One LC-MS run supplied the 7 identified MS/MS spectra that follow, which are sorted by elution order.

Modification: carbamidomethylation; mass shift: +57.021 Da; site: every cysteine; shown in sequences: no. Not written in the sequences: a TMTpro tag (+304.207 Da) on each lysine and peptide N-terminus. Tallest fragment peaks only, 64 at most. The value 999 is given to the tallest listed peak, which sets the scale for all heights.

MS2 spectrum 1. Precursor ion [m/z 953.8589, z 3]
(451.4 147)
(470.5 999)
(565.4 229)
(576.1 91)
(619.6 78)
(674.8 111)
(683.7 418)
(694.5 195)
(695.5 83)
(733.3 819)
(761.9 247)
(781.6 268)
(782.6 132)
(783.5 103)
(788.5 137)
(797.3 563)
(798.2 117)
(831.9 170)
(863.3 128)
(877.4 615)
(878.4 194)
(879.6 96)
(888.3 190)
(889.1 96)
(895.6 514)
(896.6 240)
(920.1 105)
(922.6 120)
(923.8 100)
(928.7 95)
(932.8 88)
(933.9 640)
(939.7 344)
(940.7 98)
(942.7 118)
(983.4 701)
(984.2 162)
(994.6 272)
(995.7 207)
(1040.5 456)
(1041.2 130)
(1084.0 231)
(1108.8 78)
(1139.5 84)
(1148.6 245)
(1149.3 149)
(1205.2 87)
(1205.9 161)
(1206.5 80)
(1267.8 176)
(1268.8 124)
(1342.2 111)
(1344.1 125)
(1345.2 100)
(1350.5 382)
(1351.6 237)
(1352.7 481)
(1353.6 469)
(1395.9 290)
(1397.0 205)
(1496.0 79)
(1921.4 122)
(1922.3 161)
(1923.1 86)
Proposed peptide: SKDPNSQVGACIVNSENK
Probability correct: 99%
Cleavages seen: 14 of 17
Species: Homo sapiens
Matched peaks:
451.4 y(1)
565.4 y(2)
694.5 y(3)
781.6 y(4)
895.6 y(5)
994.6 y(6)
1267.8 y(8)
1395.9 y(10)
939.7 b(3)
470.5 b(3)²⁺
576.1 b(5)²⁺
619.6 b(6)²⁺
683.7 b(7)²⁺
733.3 b(8)²⁺
761.9 b(9)²⁺
797.3 b(10)²⁺
877.4 b(11)²⁺
933.9 b(12)²⁺
983.4 b(13)²⁺
1040.5 b(14)²⁺
1084.0 b(15)²⁺
1148.6 b(16)²⁺
1205.2 b(17)²⁺
922.6 b(3)-NH3
695.5 y(3) iso1
782.6 y(4) iso1
896.6 y(5) iso1
940.7 b(3) iso1
995.7 y(6) iso1
1268.8 y(8) iso1
1397.0 y(10) iso1

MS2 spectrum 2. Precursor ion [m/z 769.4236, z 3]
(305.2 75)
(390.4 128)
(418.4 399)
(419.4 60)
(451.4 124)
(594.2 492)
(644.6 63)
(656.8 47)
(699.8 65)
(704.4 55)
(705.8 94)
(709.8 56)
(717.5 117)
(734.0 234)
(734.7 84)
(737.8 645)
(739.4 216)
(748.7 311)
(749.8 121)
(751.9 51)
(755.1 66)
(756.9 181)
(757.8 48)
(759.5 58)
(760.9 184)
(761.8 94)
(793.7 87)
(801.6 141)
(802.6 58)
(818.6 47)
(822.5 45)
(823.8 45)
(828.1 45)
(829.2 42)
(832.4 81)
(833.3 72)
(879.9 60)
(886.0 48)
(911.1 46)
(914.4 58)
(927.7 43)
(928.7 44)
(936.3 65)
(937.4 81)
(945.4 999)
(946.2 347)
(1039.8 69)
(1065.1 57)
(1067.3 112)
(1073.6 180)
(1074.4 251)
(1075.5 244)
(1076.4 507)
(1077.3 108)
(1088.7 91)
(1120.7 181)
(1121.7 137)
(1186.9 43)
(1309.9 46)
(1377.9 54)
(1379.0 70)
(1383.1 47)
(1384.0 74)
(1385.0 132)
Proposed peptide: LPECGSGDGSLQPPRK
Probability correct: 98%
Cleavages seen: 8 of 15
Species: Homo sapiens
Matched peaks:
451.4 y(1)
704.4 y(3)
801.6 y(4)
1186.9 y(8)
594.2 y(8)²⁺
751.9 y(12)²⁺
832.4 y(13)²⁺
945.4 y(15)²⁺
418.4 b(1)
644.6 b(3)
1120.7 b(8)
1377.9 b(11)
928.7 b(15)²⁺
390.4 a(1)
419.4 b(1) iso1
802.6 y(4) iso1
1121.7 b(8) iso1

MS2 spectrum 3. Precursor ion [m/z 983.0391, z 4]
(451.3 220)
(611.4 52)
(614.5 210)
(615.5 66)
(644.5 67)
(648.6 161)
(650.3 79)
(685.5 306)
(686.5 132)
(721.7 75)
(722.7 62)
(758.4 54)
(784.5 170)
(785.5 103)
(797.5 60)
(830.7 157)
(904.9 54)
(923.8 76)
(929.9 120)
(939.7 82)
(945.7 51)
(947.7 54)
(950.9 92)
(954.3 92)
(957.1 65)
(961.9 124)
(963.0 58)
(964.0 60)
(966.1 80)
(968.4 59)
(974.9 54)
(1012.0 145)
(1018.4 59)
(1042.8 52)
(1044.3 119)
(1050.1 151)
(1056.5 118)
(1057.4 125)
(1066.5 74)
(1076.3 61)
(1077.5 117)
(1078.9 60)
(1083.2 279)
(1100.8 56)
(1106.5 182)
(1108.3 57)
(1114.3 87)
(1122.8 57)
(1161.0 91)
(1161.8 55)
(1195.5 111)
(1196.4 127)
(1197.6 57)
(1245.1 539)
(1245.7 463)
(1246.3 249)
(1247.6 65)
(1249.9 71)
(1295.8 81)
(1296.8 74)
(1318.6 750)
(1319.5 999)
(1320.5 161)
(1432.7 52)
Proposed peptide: VQEQLGNDVVEKYDYVFPENGLVAYK
Probability correct: 90%
Cleavages seen: 7 of 25
Species: Homo sapiens
Matched peaks:
451.3 y(1)
614.5 y(2)
685.5 y(3)
784.5 y(4)
721.7 y(10)²⁺
1195.5 b(15)²⁺
1245.1 b(16)²⁺
1318.6 b(17)²⁺
1056.5 b(13)²⁺ or b(7)-NH3
615.5 y(2) iso1
686.5 y(3) iso1
785.5 y(4) iso1

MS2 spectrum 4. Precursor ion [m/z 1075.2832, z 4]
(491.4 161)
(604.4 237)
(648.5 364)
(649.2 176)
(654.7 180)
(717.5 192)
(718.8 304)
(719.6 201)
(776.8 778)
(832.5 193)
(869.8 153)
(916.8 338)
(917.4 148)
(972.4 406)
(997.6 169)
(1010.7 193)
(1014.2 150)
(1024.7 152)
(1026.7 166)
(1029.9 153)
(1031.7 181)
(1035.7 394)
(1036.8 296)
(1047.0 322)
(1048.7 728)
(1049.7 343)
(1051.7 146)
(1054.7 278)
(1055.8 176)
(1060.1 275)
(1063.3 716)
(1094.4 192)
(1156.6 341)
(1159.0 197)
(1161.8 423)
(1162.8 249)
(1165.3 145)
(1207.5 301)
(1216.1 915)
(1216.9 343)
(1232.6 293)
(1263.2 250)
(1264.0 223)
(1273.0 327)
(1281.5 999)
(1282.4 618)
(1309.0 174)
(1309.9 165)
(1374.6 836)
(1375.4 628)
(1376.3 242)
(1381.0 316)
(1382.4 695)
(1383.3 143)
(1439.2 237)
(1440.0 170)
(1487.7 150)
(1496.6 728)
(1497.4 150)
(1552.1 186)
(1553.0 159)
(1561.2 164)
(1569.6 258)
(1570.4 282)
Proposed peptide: WILDTDIFNEWMNEEDYEVDENRKPVSFR
Probability correct: 99%
Cleavages seen: 13 of 28
Species: Homo sapiens
Matched peaks:
1029.9 y(14)²⁺
1094.4 y(15)²⁺
1159.0 y(16)²⁺
1281.5 y(18)²⁺
916.8 y(19)³⁺
997.6 y(21)³⁺
1569.6 y(22)²⁺
1156.6 y(25)³⁺
491.4 b(1)
604.4 b(2)
717.5 b(3)
832.5 b(4)
1048.7 b(6)
1161.8 b(7)
1496.6 b(21)²⁺
1374.6 y(19)²⁺ or b(19)²⁺
1552.1 y(10) or b(10)
1049.7 b(6) iso1
1162.8 b(7) iso1

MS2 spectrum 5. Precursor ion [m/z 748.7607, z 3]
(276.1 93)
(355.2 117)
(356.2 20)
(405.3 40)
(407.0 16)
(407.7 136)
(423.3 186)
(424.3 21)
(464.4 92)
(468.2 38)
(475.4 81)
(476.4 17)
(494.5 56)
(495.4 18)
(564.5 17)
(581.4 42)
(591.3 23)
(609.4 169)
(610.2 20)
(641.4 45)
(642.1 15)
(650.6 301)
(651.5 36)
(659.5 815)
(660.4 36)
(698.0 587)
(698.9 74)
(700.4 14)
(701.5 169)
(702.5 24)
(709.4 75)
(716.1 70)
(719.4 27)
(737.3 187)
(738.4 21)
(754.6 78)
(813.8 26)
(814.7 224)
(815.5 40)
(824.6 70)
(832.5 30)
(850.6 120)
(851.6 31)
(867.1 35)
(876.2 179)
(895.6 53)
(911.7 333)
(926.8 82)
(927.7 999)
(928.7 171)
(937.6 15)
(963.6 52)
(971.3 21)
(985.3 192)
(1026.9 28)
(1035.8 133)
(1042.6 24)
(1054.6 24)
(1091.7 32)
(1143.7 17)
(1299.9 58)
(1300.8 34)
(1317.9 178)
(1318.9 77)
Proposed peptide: GLPELLPEQLLQDAFTR
Probability correct: 99%
Cleavages seen: 13 of 16
Species: Homo sapiens
Matched peaks:
276.1 y(2)
423.3 y(3)
494.5 y(4)
609.4 y(5)
737.3 y(6)
850.6 y(7)
963.6 y(8)
1091.7 y(9)
1317.9 y(11)
659.5 y(11)²⁺
716.1 y(12)²⁺
475.4 b(2)
701.5 b(4)
814.7 b(5)
927.7 b(6)
464.4 b(6)²⁺
641.4 b(9)²⁺
698.0 b(10)²⁺
754.6 b(11)²⁺
876.2 b(13)²⁺
911.7 b(14)²⁺
985.3 b(15)²⁺
1035.8 b(16)²⁺
405.3 y(3)-H2O
591.3 y(5)-H2O
719.4 y(6)-H2O
832.5 y(7)-H2O
650.6 y(11)-H2O²⁺
867.1 b(13)-H2O²⁺
424.3 y(3) iso1
476.4 b(2) iso1
495.4 y(4) iso1
610.2 y(5) iso1
702.5 b(4) iso1
738.4 y(6) iso1
815.5 b(5) iso1
851.6 y(7) iso1
928.7 b(6) iso1
1318.9 y(11) iso1

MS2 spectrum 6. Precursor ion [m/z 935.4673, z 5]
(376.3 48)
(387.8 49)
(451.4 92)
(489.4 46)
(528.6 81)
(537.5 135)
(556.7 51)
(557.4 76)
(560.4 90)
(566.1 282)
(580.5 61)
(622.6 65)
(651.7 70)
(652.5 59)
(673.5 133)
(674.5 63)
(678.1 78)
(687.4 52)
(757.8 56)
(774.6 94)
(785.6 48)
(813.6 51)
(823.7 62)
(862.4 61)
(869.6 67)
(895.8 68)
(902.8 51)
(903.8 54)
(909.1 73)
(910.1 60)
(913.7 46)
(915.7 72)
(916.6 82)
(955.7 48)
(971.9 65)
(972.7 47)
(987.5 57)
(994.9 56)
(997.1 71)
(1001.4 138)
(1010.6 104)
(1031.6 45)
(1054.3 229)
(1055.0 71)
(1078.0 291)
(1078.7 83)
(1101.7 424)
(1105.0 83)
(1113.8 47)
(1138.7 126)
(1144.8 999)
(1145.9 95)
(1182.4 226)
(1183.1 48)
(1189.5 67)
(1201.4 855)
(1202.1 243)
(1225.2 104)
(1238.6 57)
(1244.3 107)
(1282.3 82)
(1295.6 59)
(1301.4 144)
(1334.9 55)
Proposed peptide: ALALTGNQGIEAAMDWLMEHEDDPDVDEPLETPLGHILGR
Probability correct: 90%
Cleavages seen: 9 of 39
Species: Homo sapiens
Matched peaks:
1054.3 y(27)³⁺
1078.0 y(28)³⁺
376.3 b(1)
489.4 b(2)
560.4 b(3)
673.5 b(4)
774.6 b(5)
537.5 b(8)²⁺
566.1 b(9)²⁺
813.6 b(6)-H2O
674.5 b(4) iso1

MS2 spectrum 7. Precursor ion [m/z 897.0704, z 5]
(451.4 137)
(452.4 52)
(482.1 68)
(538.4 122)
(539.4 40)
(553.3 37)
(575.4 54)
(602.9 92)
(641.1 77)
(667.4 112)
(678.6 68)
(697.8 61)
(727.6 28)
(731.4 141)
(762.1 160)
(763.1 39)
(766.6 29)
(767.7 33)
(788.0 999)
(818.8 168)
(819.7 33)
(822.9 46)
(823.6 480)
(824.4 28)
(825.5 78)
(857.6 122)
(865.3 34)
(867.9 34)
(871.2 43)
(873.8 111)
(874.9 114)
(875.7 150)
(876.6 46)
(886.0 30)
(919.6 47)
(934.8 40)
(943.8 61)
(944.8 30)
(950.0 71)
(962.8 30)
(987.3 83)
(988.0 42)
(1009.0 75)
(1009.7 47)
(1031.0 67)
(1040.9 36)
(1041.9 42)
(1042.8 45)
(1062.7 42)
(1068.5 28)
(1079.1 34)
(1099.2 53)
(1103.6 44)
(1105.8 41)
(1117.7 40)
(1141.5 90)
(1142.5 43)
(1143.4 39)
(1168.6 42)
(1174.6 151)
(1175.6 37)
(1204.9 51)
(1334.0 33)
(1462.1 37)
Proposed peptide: GYQGDPSSALLELLDPEQNANFLDHYLDVPVDLSK
Probability correct: 90%
Cleavages seen: 9 of 34
Species: Homo sapiens
Matched peaks:
451.4 y(1)
538.4 y(2)
766.6 y(4)
962.8 y(6)
873.8 y(20)³⁺
987.3 y(23)³⁺
825.5 b(5)
1009.7 b(7)
762.1 b(12)²⁺
818.8 b(13)²⁺
452.4 y(1) iso1
539.4 y(2) iso1

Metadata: Material from Homo sapiens was analysed. The study maps protein targets of stereochemically defined, alkyne-tagged tryptoline acrylamide electrophiles (stereoprobes) in human cancer cells. It combines protein-directed and cysteine-directed activity-based protein profiling of compound-treated cells. Each run appears to combine several compound treatments in one multiplexed sample. Human cancer cells treated with alkynylated stereoprobes; labelled proteins enriched and analysed by multiplexed chemoproteomic LC-MS/MS on Orbitrap Fusion/Eclipse. Conditions of this sample: strain: Ramos; material: cells. Proteins were subjected to digestion with trypsin. Fragmentation mode: CID. MS2 resolution: low (0.5 m/z tolerance).